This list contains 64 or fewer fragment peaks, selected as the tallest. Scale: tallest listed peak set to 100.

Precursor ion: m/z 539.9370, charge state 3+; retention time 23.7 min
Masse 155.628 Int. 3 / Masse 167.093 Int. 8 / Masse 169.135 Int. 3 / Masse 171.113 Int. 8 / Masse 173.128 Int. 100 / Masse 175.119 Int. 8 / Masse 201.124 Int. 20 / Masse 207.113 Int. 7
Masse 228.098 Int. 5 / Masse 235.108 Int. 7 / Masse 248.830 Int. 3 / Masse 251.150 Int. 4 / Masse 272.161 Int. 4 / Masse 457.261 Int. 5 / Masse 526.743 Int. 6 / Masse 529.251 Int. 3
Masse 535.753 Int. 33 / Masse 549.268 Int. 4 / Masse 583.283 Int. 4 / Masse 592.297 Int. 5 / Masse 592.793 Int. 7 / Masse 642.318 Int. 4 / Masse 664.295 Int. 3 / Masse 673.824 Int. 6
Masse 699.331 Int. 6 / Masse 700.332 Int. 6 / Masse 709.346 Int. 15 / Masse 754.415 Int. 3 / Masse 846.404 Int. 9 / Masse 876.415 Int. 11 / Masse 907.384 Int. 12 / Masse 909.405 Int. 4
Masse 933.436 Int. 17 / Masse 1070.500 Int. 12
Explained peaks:
| m/z | ion |
|---|---|
| 175.119 | y1 |
| 642.318 | y4 |
| 699.331 | y5 |
| 846.404 | y6 |
| 933.436 | y7 |
| 1070.500 | y8 |
| 535.753 | y8^2 |
| 592.297 | y9^2 |
| 673.824 | y10^2 |
| 709.346 | y11^2 |
| 201.124 | b2 |
| 272.161 | b3 |
| 526.743 | y8-H2O^2 |
| 583.283 | y9-H2O^2 |
| 700.332 | y11-H2O^2 |
| 173.128 | a2 |
| 171.113 | int GI |
| 207.113 | int AY-CO |
| 235.108 | int AY |
| 251.150 | int IH |
| 592.793 | y9^2 M+1 |
Candidate: SLAYIHSFGIC(cam)H(cam)R
Conf.: 0.70
Observed mass: 1616.789 Da

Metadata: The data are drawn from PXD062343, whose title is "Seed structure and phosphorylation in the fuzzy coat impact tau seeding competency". The sample under study is from Homo sapiens. Conditions of this sample: treatment: GSK3 beta + SAPK4 (MAPK13) + CK1 delta kinases. The protease used was trypsin. Fragmentation: HCD; instrument: Orbitrap Exploris 480.